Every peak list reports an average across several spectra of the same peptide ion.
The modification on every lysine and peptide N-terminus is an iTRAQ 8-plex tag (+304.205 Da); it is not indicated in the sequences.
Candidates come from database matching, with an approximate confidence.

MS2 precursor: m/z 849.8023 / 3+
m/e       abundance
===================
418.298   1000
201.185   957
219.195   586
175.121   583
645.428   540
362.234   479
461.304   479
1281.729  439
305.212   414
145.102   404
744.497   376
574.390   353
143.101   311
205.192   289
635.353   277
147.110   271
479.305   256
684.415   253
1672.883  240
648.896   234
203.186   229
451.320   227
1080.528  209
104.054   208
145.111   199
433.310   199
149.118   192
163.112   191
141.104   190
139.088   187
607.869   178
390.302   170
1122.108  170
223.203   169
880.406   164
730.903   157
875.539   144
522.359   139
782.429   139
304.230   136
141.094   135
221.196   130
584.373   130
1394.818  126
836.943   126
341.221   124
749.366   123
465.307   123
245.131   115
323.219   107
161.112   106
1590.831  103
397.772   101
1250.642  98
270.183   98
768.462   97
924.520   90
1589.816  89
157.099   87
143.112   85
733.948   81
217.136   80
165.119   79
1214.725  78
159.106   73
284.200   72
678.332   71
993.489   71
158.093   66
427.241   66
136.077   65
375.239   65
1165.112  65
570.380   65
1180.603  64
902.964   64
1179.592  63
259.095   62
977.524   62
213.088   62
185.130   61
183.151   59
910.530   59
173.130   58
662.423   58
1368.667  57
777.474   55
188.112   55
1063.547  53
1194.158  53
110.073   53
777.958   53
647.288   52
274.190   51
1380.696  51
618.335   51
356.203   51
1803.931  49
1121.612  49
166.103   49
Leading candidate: GVLAVMPDMDKFPYTVR [near certain, 99%]
Mods: only the fixed ones
Molecular formula: C102[13C]14H187N27[15N]2O30S2
Calculated mass: 2546.3850 Da
Residues the ladder does not order: P7-D8, M9-D10, P13-Y14
Explained peaks: 104.054 (immonium M), 136.077 (immonium Y), 158.093 (y1-NH3), 175.121 (y1), 274.190 (y2), 284.200 (internal VLA), 305.212 (intact tag), 362.234 (b1), 375.239 (y3), 433.310 (a2), 461.304 (b2), 574.390 (b3), 607.869 (y7++), 618.335 (y5-NH3), 635.353 (y5), 645.428 (b4), 730.903 (y9++), 744.497 (b5), 782.429 (y6), 836.943 (y11++), 875.539 (b6), 1214.725 (y7), 1672.883 (y11), 1803.931 (y12)

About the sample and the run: The sample was taken from Escherichia coli. Method used for fragmentation: HCD.